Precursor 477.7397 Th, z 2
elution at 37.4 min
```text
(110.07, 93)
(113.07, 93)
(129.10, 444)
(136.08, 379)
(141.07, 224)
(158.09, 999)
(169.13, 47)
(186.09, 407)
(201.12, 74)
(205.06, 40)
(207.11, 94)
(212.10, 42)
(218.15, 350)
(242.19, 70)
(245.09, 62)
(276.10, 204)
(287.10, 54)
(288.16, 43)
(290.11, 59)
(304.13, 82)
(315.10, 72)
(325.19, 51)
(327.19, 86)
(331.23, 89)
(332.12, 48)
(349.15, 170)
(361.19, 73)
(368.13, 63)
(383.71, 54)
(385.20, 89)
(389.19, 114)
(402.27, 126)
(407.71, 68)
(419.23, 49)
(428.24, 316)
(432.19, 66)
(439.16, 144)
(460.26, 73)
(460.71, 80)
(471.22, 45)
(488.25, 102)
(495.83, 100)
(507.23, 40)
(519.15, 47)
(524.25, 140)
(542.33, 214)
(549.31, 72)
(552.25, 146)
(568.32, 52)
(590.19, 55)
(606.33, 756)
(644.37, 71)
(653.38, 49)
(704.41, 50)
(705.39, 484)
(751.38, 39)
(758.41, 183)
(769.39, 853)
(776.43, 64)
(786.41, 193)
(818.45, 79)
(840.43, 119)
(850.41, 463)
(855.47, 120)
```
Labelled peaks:
136.08,Imm-Y
158.09,a(2)
186.09,b(2)
201.12,y(2)-NH3
205.06,int GM[Oxidation]
218.15,y(2)
242.19,int LK
276.10,int GM[Oxidation]A
331.23,y(3)
332.12,b(3)-NH3
349.15,b(3)
368.13,int YGM[Oxidation]
385.20,y(7)(2+)
389.19,int GM[Oxidation]AL
402.27,y(4)
439.16,int AYGM[Oxidation]
460.26,int M[Oxidation]ALK
542.33,y(6)-CH4SO
549.31,y(5)
606.33,y(6)
705.39,y(7)-CH4SO
769.39,y(7)
776.43,y(8)-CH4SO
840.43,y(8)
Interpretation: NAYGM[Oxidation]ALKA, 99%
Molecular formula: C41H67N11O13S
Mass error: +0.8 ppm
Backbone bonds with an ion: 7 of 8
From protein: Copine-8 (CPNE8, Q86YQ8)
Residues: 338-346
Observed mass: 953.465 Da
Order not shown by the fragments: K8-A9

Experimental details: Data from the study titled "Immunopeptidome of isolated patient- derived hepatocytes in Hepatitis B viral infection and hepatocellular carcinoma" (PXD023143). Material from Homo sapiens was analysed. Experimental condition: extract: HLA-I bound peptides (immunoprecipitation). The samples were not digested with a protease. MS/MS on Orbitrap Fusion Lumos, fragmentation by HCD.